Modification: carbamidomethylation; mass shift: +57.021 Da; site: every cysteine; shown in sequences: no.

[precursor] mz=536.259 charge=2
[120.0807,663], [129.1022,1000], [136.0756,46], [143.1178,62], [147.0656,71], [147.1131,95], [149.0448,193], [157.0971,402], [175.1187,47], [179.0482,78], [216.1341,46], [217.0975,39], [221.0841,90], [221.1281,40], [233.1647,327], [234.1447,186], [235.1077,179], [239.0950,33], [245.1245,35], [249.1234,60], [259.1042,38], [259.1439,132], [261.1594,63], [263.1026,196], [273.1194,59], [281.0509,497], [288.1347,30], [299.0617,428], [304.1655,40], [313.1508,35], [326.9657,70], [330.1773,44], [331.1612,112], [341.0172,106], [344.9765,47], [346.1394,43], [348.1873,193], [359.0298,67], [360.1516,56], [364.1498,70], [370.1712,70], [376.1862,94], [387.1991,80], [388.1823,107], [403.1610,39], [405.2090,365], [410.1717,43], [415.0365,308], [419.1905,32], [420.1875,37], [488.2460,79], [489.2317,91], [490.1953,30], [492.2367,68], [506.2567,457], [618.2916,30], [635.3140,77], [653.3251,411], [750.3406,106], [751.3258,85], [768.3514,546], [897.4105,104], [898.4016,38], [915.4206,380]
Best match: (+43.01)-LFDFTGNSK
Estimated probability: 0.99
Bond coverage: 8 of 8; Source protein: Neutrophil cytosol factor 4 (NCF4, Q15080); Protein positions: 178-186; Protein's organism: Homo sapiens; Neutral mass: 1070.503 Da; Order taken from the database: none
Marked peaks:
[120.0807,663] immonium F, [129.1022,1000] a1, [136.0756,46] n/a, [143.1178,62] n/a, [147.0656,71] n/a, [147.1131,95] y1, [149.0448,193] n/a, [157.0971,402] b1, [175.1187,47] n/a, [179.0482,78] n/a, [216.1341,46] y2-H2O, [217.0975,39] n/a, [221.0841,90] n/a, [221.1281,40] internal FT-CO, [233.1647,327] n/a, [234.1447,186] y2, [235.1077,179] internal FD-CO, [239.0950,33] n/a, [245.1245,35] n/a, [249.1234,60] internal FT, [259.1042,38] internal GNS, [259.1439,132] n/a, [261.1594,63] n/a, [263.1026,196] internal FD, [273.1194,59] internal TGN, [281.0509,497] n/a, [288.1347,30] n/a, [299.0617,428] n/a, [304.1655,40] b2, [313.1508,35] n/a, [326.9657,70] n/a, [330.1773,44] y3-H2O, [331.1612,112] y3-NH3, [341.0172,106] n/a, [344.9765,47] n/a, [346.1394,43] internal DFT-H2O, [348.1873,193] y3, [359.0298,67] n/a, [360.1516,56] internal TGNS, [364.1498,70] internal DFT, [370.1712,70] n/a, [376.1862,94] n/a, [387.1991,80] y4-H2O, [388.1823,107] y4-NH3, [403.1610,39] n/a, [405.2090,365] y4, [410.1717,43] internal FDF, [415.0365,308] n/a, [419.1905,32] b3, [420.1875,37] internal FTGN, [488.2460,79] y5-H2O, [489.2317,91] y5-NH3, [490.1953,30] n/a, [492.2367,68] n/a, [506.2567,457] y5, [618.2916,30] n/a, [635.3140,77] y6-H2O, [653.3251,411] y6, [750.3406,106] y7-H2O, [751.3258,85] y7-NH3, [768.3514,546] y7, [897.4105,104] y8-H2O, [898.4016,38] y8-NH3, [915.4206,380] y8

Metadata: Species of origin: Homo sapiens. The sample: clinical group: histologically normal; time: adult; material: monocytes; extract: basic reversed-phase peptide fractionation; method: basic reversed-phase fractionation, LTQ Orbitrap Elite; fraction: 16. Precursors were fragmented using HCD.